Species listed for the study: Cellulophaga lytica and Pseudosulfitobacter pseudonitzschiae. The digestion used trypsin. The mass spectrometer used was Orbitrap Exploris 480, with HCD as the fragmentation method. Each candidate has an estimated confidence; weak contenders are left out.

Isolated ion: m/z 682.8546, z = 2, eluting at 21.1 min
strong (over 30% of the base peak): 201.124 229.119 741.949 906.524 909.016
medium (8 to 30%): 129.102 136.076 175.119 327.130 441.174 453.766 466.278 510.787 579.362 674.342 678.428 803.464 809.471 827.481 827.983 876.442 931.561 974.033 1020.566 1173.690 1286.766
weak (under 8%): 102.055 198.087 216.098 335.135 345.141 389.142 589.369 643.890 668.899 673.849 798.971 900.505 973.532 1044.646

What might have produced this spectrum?
GGTENPMVLYKR
Estimated probability: 99%

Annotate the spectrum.
m/z 102.06: immonium E
m/z 136.08: immonium Y
m/z 175.12: y1
m/z 198.09: b3-H2O
m/z 216.10: b3
m/z 327.13: b4-H2O
m/z 345.14: b4
m/z 441.17: b5-H2O
m/z 453.77: y7++
m/z 466.28: y3
m/z 510.79: y8++
m/z 579.36: y4
m/z 673.85: precursor-H2O++
m/z 674.34: precursor-NH3++
m/z 678.43: y5
m/z 809.47: y6
m/z 906.52: y7
m/z 1020.57: y8

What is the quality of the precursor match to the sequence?
By calculation the m/z is 682.8532, which means an error of +2.1 ppm.

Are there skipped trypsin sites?
1 skipped, after K11.

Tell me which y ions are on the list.
y1, y3, y4, y5, y6, y7 and y8.

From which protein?
Oligopeptidase A (Celly_2107, F0REF3, Cellulophaga lytica), residues 642 to 653.